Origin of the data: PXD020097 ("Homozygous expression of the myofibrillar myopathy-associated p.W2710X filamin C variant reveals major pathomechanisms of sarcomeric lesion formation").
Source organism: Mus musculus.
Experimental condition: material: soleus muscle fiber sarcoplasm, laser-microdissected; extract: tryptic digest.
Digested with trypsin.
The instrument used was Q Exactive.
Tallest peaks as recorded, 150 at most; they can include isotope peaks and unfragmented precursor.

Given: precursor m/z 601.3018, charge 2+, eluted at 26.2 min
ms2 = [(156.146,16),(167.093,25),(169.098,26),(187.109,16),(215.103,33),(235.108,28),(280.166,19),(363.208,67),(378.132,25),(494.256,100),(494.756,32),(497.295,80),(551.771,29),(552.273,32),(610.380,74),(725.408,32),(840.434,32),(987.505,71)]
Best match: VDFDDIH(cam)RK (prob. 0.70) or something unlisted (prob. 0.30)
Observed mass: 1200.589 Da
Peak identities: 187.109 a2, 215.103 b2, 363.208 y5^2, 378.132 int. DFD, 494.256 y7^2, 494.756 y7^2 isotope, 497.295 y3, 551.771 y8^2, 552.273 y8^2 isotope, 610.380 y4, 725.408 y5, 840.434 y6, 987.505 y7